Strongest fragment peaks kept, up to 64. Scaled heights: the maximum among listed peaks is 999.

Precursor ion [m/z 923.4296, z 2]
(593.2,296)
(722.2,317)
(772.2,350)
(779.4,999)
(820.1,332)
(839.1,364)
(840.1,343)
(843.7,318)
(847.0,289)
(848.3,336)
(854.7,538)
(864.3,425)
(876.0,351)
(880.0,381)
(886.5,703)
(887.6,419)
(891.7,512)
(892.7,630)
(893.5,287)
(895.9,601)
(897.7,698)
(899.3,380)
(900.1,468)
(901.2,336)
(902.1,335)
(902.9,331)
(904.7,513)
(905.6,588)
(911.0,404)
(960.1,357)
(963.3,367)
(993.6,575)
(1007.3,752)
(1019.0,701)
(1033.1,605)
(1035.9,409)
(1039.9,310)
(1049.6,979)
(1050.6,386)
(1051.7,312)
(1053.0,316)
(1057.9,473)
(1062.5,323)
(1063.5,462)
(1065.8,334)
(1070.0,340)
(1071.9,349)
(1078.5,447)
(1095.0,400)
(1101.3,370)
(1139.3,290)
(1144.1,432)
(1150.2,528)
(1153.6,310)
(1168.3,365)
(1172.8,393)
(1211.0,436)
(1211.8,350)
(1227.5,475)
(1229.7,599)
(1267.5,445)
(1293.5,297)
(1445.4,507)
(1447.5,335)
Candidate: ACLISMGYDLGEAEFAR - very high, 99%
Modified residues: none
Precursor mass error: +0.5 ppm
Intensity explained: 12%
Bond coverage: 6 of 16
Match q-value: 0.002
Neutral mass: 1844.845 Da
Order not shown by the fragments: A1-I4, S5-M6, G7-Y8, D9-L10, A13-R17
Identified fragments:
y5: 593.2
y6: 722.2
y7: 779.4
y9: 1007.3
y11: 1227.5
y13: 1445.4

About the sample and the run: For digestion, trypsin was used. Precursor fragmentation: CID. Fragments were measured at unit resolution, so match them within 0.5 m/z.